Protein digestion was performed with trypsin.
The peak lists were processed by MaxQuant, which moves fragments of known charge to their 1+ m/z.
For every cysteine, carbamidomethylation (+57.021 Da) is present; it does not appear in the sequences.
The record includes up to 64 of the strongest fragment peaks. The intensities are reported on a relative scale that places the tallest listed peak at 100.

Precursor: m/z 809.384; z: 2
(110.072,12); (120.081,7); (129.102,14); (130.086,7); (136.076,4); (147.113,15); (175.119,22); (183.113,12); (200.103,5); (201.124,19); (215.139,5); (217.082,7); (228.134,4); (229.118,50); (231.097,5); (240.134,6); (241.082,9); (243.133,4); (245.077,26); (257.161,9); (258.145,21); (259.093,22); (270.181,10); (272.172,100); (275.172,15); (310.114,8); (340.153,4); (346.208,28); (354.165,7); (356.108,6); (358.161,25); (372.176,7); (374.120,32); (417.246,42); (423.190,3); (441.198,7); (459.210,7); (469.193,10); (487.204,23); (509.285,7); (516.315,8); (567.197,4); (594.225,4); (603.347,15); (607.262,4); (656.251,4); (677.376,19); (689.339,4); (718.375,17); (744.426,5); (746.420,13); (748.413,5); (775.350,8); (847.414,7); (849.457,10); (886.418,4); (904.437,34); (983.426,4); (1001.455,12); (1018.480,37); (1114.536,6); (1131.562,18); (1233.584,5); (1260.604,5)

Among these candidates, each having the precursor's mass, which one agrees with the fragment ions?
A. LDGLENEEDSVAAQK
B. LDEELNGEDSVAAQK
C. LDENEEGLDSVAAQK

(B)

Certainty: firm, 99%
Fragment annotation:
b2	229.118
y4	417.246
y10	1018.480
y9	904.437
DEE internal	374.120
y3	346.208
DE internal	245.077
b3	358.161
b4	487.204
EE internal	259.093
y2-NH3	258.145
a2	201.124
y11	1131.562
y7	718.375
y6	603.347
y1	147.113
y2	275.172
y1-H2O	129.102
y10-NH3	1001.455
b4-H2O	469.193
y2-H2O	257.161
EE-H2O internal	241.082
y5	516.315
EEL-H2O internal	354.165
y1-NH3	130.086
DE-CO internal	217.082
EEL internal	372.176
a4	459.210
y8	847.414
y11-NH3	1114.536
DEE-H2O internal	356.108
AQ internal	200.103
EE-CO internal	231.097
y12	1260.604
EL-CO internal	215.139
LN internal	228.134
EL internal	243.133
b3-H2O	340.153